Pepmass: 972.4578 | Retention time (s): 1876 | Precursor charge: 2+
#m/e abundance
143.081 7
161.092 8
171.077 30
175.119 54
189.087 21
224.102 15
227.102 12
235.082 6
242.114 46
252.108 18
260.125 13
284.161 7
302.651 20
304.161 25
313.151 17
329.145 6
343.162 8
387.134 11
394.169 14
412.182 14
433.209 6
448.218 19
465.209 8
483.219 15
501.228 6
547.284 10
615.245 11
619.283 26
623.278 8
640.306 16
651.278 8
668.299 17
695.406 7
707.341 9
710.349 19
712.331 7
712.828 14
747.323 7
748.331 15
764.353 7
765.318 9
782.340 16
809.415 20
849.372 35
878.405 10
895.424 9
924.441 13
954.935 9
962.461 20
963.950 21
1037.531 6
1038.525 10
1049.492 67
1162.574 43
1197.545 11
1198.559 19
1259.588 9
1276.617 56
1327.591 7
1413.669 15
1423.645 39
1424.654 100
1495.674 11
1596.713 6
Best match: STLDNHNLSITEWEER
Confidence: very strong, 99%
Mods: none | Molecular formula: C82H126N24O31 | Theoretical neutral mass: 1942.9021 Da | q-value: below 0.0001 | Neutral mass: 1942.901 Da
Peak annotations: 175.12 -> y1; 304.16 -> y2; 433.21 -> y3; 619.28 -> y4; 748.33 -> y5; 849.37 -> y6; 962.46 -> y7; 1049.49 -> y8; 1162.57 -> y9; 1276.62 -> y10; 1413.67 -> y11; 707.34 -> y11 2+; 764.35 -> y12 2+; 189.09 -> b2; 668.30 -> b6; 782.34 -> b7; 895.42 -> b8; 448.22 -> b8 2+; 1259.59 -> y10-NH3; 171.08 -> b2-H2O; 284.16 -> b3-H2O; 651.28 -> b6-NH3; 765.32 -> b7-NH3; 483.22 -> b9-NH3 2+; 161.09 -> a2; 640.31 -> a6; 963.95 -> precursor-NH3 2+; 252.11 -> internal NH; 343.16 -> internal LDN

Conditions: Sample source (organism): Echinococcus multilocularis. Experimental condition: material: metacestode vesicle tissue; method: nanoLC C18, Q Exactive, data-dependent label-free. The digesting enzyme was trypsin. The fragmentation method was HCD.